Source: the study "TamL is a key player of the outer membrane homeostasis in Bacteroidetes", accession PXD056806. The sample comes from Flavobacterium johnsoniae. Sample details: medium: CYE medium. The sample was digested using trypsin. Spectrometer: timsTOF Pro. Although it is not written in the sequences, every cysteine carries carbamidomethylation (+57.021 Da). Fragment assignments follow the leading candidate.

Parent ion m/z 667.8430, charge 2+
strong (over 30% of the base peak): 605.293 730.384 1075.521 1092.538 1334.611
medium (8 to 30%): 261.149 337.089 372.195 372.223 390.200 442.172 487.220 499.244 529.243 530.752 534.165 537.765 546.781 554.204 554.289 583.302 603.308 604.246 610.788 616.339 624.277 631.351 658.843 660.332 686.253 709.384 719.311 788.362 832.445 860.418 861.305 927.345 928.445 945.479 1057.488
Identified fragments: b3-H2O+ at 372.195 | b3+ at 390.200 | b4-NH3+ at 487.220 | y9-H2O++ at 537.765 | y9++ at 546.781 | y10++ at 603.308 | b5+ at 605.293 | y5+ at 616.339 | p-H2O++ at 658.843 | y6+ at 730.384 | y8-NH3+ at 928.445 | y8+ at 945.479 | b9-NH3+ at 1057.488 | y9-NH3+ at 1075.521 | y9+ at 1092.538
Rank 1: EIFNTNQNIKN [near certain]
Modifications: none
Chemical formula: C57H91N17O20
Calculated monoisotopic mass: 1333.6626 Da
Precursor error: +6.6 ppm
Matched intensity: 52%
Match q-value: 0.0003
Protein's organism: Flavobacterium johnsoniae
Observed mass: 1333.671 Da
Order not shown by the fragments: N4-T5, Q7-N11